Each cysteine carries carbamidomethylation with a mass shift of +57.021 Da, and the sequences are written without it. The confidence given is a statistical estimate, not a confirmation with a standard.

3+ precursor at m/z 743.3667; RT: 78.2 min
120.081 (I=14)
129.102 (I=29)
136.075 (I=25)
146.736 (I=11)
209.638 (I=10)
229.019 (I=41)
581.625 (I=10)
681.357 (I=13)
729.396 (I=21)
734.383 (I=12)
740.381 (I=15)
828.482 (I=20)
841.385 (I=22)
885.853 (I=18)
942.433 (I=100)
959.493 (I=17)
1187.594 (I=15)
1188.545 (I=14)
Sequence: KLVVECVMNNVTCTRIYE
Reliability: very likely
Modified residues: only the fixed ones
Formula: C94H158N26O30S3
Explained intensity: 48%
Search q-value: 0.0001
Source protein: Fatty acid-binding protein 5 (FABP5, Q01469)
Species: Homo sapiens
Annotated peaks:
- 942.433: y7
- 136.075: Y immonium
- 841.385: y6
- 729.396: b6
- 1187.594: b10
- 681.357: y5

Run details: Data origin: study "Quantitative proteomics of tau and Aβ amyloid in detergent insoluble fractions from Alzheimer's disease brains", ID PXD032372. Sample source (organism): Homo sapiens. The sample: material: frontal cortex; clinical group: Alzheimer's disease. The digesting enzyme was Lys-N. Measured on Orbitrap Eclipse (HCD).